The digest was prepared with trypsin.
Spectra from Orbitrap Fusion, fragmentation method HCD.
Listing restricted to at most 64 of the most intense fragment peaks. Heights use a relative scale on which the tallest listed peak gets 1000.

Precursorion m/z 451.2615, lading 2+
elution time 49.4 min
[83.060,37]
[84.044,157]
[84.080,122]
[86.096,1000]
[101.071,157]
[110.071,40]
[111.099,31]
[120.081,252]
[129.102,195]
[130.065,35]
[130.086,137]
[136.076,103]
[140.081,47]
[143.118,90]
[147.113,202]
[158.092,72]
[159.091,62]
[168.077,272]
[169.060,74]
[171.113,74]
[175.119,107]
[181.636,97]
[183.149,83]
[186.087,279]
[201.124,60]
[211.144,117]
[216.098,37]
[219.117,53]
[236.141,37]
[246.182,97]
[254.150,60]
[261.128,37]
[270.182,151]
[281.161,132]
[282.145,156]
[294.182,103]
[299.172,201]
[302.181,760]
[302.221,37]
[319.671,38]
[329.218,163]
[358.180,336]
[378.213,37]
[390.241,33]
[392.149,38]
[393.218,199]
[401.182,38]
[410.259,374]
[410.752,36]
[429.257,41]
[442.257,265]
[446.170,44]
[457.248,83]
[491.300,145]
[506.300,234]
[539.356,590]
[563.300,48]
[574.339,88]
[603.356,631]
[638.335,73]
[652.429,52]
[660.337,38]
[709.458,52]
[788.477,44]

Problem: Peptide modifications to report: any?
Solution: Yes. Present: oxidation on M6.

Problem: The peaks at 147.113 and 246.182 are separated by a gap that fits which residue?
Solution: A gap of 99.069 fits valine (V), residue mass 99.068.

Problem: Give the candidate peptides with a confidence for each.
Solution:
1) QGLPLM[+15.9949]VK [almost certain]

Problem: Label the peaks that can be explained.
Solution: y1 147.113 | y2 246.182 | y3 393.218 | y4 506.300 | y5 603.356 | y5^2+ 302.181 | b2 186.087 | b3 299.172 | y1-18 129.102 | y1-17 130.086 | y3-64 329.218 | y5-64 539.356 | y5-64^2+ 270.182 | y7-64 709.458 | b2-18 168.077 | b2-17 169.060 | b3-18 281.161 | b3-17 282.145 | b4-18 378.213 | b5-18 491.300 | b6-18 638.335 | a1 101.071 | a2 158.092 | p-18^2+ 442.257 | int(GL-28) 143.118 | int(GL) 171.113 | int(LP-28) 183.149 | int(LP) 211.144 | int(LM[+15.9949]) 261.128 | int(PLM[+15.9949]) 358.180 | int(PLM[+15.9949]V) 457.248 | immonium Q-17 84.044 | immonium K-17 84.080 | immonium L/I 86.096

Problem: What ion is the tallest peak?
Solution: The signal at m/z 86.096 is annotated immonium L/I: the immonium ion of leucine or isoleucine.

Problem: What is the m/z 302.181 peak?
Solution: Ion: y5^2+. m/z: 302.181. Corresponds to the last 5 residues (PLMVK), charge 2+.

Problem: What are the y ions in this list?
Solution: y1, y2, y3, y4 and y5.

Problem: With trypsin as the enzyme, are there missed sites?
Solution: None present.